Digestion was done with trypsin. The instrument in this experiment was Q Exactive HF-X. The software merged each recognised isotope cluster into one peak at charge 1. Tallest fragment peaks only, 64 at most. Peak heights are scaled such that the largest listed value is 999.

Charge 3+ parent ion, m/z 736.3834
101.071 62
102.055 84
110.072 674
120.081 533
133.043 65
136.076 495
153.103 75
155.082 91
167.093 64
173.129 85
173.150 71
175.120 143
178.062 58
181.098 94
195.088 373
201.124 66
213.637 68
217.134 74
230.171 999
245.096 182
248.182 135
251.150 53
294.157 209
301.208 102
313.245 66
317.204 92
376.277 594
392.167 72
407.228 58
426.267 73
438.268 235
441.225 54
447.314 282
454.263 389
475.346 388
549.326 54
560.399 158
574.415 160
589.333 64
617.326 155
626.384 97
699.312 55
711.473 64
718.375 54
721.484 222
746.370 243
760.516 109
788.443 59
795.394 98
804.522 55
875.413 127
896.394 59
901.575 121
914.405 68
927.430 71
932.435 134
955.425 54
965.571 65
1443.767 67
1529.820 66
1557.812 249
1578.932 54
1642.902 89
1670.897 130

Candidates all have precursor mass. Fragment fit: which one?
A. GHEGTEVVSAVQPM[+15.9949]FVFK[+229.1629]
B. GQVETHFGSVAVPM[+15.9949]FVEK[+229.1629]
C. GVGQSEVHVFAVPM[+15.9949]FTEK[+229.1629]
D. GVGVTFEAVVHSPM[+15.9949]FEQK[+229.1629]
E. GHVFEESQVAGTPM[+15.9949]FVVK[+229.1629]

E, GHVFEESQVAGTPM[+15.9949]FVVK[+229.1629].

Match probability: 85%
Other candidates: GHVFEESQVAGTP[+15.9949]MFVVK[+229.1629] (10%)
Matched peaks, assuming the first: immonium Q (101.07); immonium E (102.06); immonium H (110.07); immonium F (120.08); a2 (167.09); b2 (195.09); cleaved tag (230.17); b3 (294.16); y1 (376.28); int(PM[+15.9949]F) (392.17); b4 (441.23); y2 (475.35); y3 (574.42); y9-NH3++ (589.33); b6 (699.31); y4 (721.48); y5-CH4SO (804.52); b8-H2O (896.39); y6-CH4SO (901.58); b8 (914.41); y6 (965.57)